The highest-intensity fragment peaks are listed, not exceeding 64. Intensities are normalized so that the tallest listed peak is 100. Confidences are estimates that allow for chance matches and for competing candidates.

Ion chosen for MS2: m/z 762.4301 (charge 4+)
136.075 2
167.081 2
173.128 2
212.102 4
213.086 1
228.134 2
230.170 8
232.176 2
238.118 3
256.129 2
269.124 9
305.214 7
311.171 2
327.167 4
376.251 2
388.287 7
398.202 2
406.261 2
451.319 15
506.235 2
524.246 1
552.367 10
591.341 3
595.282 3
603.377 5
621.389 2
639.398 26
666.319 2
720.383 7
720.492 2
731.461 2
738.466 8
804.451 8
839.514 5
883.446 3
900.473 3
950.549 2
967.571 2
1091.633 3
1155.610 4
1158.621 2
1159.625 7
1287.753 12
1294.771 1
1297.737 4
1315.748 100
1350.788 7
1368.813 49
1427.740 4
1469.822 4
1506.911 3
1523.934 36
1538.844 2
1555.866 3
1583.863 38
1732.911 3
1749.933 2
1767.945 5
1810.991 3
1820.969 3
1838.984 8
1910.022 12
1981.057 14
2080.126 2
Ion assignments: 451.319 y1, 552.367 y2, 639.398 y3, 738.466 y4, 839.514 y5, 967.571 y6, 406.261 b1, 591.341 b3, 720.383 b4, 883.446 b5, 1315.748 b6, 1469.822 b8, 1583.863 b9, 1767.945 b11, 1838.984 b12, 1910.022 b13, 1981.057 b14, 2080.126 b15, 621.389 y3-18, 950.549 y6-17, 1297.737 b6-18, 1749.933 b11-18, 1820.969 b12-18, 1287.753 a6, 1555.866 a9, 1810.991 a12, 212.102 internal-NP, 228.134 internal-VQ, 238.118 internal-PSA-18, 256.129 internal-PSA, 269.124 internal-PGN, 327.167 internal-PSAA, 398.202 internal-PSAAA, 524.246 internal-PGNPSA, 136.075 imm Y, 305.214 intact tag
Sequence: [TMTpro]-TGQEYK[TMTpro]PGNPSAAAVQTVSTK[TMTpro]
Estimated confidence: near certain, 99%
Error: -0.1 ppm; Matched intensity: 66%; Protein match: Bifunctional glutamate/proline--tRNA ligase (Eprs1, Q8CGC7); Protein positions: 795-815; Taxon: Mus musculus; Precursor neutral mass: 3045.691 Da

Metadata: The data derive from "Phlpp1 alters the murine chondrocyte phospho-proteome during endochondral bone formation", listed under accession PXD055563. Sample from Mus musculus. Recorded for this sample: material: chondrocytes; extract: total protein (unenriched); fraction: 10. Enzyme used for proteolysis: trypsin. Instrument for these spectra: Orbitrap Fusion Lumos.